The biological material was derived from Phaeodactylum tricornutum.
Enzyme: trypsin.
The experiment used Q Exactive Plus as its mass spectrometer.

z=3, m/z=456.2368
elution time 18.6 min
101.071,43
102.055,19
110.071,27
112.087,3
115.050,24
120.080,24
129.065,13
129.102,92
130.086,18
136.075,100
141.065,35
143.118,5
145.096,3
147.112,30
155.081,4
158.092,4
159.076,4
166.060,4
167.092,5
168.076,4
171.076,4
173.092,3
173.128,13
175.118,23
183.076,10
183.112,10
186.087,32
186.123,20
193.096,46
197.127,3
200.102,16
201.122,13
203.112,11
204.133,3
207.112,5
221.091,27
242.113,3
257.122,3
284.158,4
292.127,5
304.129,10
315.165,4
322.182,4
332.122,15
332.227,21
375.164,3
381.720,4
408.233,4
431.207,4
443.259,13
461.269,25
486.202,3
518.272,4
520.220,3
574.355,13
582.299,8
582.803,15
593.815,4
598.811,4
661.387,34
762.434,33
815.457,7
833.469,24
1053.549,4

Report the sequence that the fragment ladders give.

The precursor at m/z 456.2368, charge 3+, has a neutral mass of 1365.689 Da.

y ions read from the C-terminal end; the starting point is water plus a proton (19.018):
y1 147.112: +128.094 = K
y3 332.227: +185.115 = a gap that could be G + K
y4 461.269: +129.042 = E
y5 574.355: +113.086 = L/I
y6 661.387: +87.032 = S
y7 762.434: +101.047 = T
y8 833.469: +71.035 = A
y10 1053.549: +220.080 = a gap that could be G + Y
Remainder from the last y ion to MH+: 313.15 = a gap, not read here

From the N-terminus, the b series, with one proton (1.007) as its origin:
b? 115.050: +114.043 = a gap consistent with N, or G + G
b? 186.087: +71.037 = A

Joining the ladders at b 186.087 and y 1053.549: 128.07 = Q

That gives <gap 114.043>AQ<gap 220.080>ATSLE<gap 185.115>K; these steps do not settle the rest. Mass does not tell L from I, so L stands for either.

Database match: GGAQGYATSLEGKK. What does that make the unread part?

The gap of 114.043 is GG, calculated 114.043.
The gap of 220.080 is GY, calculated 220.085.
The gap of 185.115 is GK, calculated 185.116.
The whole peptide comes to 1365.689 Da, against 1365.689 measured.

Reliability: very strong, 99%
Peak annotations: immonium Q (101.071), immonium E (102.055), b_2 (115.050), int. GA (129.065), y_1-H2O (129.102), y_1-NH3 (130.086), immonium Y (136.075), int. AT-CO (145.096), y_1 (147.112), int. AT-H2O (155.081), a_3 (158.092), b_3-H2O (168.076), int. AT (173.092), int. SL-CO (173.128), int. SL-H2O (183.112), b_3 (186.087), int. GK (186.123), int. GY-CO (193.096), int. AQ (200.102), int. SL (201.122), int. GY (221.091), int. GAQ (257.122), int. GYA (292.127), int. EGK (315.165), y_3 (332.227), y_7^2+ (381.720), y_8-H2O^2+ (408.233), y_4-H2O (443.259), y_4 (461.269), y_10-H2O^2+ (518.272), y_5 (574.355), y_11-H2O^2+ (582.299), y_11-NH3^2+ (582.803), y_6 (661.387), y_7 (762.434), y_8-H2O (815.457), y_8 (833.469), y_10 (1053.549)